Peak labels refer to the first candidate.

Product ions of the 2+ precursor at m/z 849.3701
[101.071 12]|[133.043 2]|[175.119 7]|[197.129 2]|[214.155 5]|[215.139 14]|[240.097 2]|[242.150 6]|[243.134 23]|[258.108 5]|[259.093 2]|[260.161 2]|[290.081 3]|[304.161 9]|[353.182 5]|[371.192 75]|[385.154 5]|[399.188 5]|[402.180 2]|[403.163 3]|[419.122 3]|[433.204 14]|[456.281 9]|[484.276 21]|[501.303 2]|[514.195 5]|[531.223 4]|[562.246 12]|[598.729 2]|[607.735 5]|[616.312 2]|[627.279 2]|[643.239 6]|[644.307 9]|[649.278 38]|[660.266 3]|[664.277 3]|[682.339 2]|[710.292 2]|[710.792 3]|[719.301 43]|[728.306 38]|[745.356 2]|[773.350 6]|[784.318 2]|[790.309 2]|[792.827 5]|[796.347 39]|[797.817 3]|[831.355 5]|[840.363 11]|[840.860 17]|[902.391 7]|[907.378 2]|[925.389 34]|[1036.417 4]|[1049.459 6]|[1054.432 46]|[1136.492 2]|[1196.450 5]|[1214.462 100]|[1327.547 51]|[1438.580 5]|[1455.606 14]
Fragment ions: y1 +R = 175.119, y2 +E = 304.161, y3 +E = 433.204, y4 +E = 562.246, y5 +S = 649.278, y6 +F = 796.347, y7 +E = 925.389, y8 +E = 1054.432, y9 +C(+57.02) = 1214.462, y9^2+ = 607.735, y10 +L = 1327.547, y10^2+ = 664.277, y11 +Q = 1455.606, y11^2+ = 728.306, y12^2+ +E = 792.827, b2 +LE = 243.134, b3 +Q = 371.192, b4 +L = 484.276, b5 +C(+57.02) = 644.307, b6 +E = 773.350, b7 +E = 902.391, b8 +F = 1049.459, b9 +S = 1136.492, y7-H2O = 907.378, y8-H2O = 1036.417, y9-H2O = 1196.450, y9-H2O^2+ = 598.729, y11-NH3 = 1438.580, y11-H2O^2+ = 719.301, y12-NH3^2+ = 784.318, b3-H2O = 353.182, b5-NH3 = 627.279, a2 = 215.139, a4 = 456.281, a5 = 616.312, a6 = 745.356, parent-H2O^2+ = 840.363, parent-NH3^2+ = 840.860, internal-QL-CO = 214.155, internal-EQ-H2O = 240.097, internal-QL = 242.150, internal-EQ = 258.108, internal-EE = 259.093, internal-C(+57.02)E = 290.081, internal-LC(+57.02)E-H2O = 385.154, internal-QLC(+57.02) = 402.180, internal-LC(+57.02)E = 403.163, internal-C(+57.02)EE = 419.122, internal-EQLC(+57.02) = 531.223, imm(Q) = 101.071, imm(C(cam)) = 133.043
Hits:
1. LEQLC(+57.02)EEFSEEER, 99%
PTMs: carbamidomethylation on C5
Chemical formula: C70H108N18O29S
Theoretical neutral mass: 1696.7250 Da
Precursor error: +0.4 ppm
Explained intensity: 95%
Bonds covered: 12 of 12
Residues the ladder does not order: none

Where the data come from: The sample: run type: standard. How were the ions fragmented? By HCD. The sample consists of synthetic peptides.